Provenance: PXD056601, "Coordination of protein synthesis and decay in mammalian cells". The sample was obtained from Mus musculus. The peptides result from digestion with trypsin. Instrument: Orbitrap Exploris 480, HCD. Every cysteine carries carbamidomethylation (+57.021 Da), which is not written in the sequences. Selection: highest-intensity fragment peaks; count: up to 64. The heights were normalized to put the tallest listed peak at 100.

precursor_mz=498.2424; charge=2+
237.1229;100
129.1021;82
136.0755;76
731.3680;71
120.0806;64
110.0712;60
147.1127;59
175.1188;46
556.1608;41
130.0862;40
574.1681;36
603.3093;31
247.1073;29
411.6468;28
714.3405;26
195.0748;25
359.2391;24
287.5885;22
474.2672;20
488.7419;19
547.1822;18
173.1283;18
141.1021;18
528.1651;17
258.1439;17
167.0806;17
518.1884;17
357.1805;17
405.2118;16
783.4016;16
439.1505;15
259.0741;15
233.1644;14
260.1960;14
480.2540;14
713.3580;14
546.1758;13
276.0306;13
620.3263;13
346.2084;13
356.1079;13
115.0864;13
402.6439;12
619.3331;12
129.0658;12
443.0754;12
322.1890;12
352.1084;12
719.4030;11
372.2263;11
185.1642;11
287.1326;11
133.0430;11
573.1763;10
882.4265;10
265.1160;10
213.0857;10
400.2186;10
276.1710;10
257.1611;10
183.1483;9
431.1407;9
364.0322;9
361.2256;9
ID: TYQEDALR [99%]
Modifications: none; Molecular formula: C42H66N12O16; Monoisotopic mass: 994.4720 Da; Precursor error: -1.7 ppm; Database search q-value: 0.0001; Protein: Rho guanine nucleotide exchange factor 40 (Arhgef40, Q3UPH7); Location: 39-46; Taxon: Mus musculus; Order not fixed by the main ion series: T1-Y2, A6-L7
Peak labels:
136.0755,immonium Y
175.1188,y1
237.1229,a2
247.1073,b2-H2O
265.1160,b2
357.1805,y6-H2O²⁺
359.2391,y3
474.2672,y4
603.3093,y5
713.3580,y6-H2O
714.3405,y6-NH3
731.3680,y6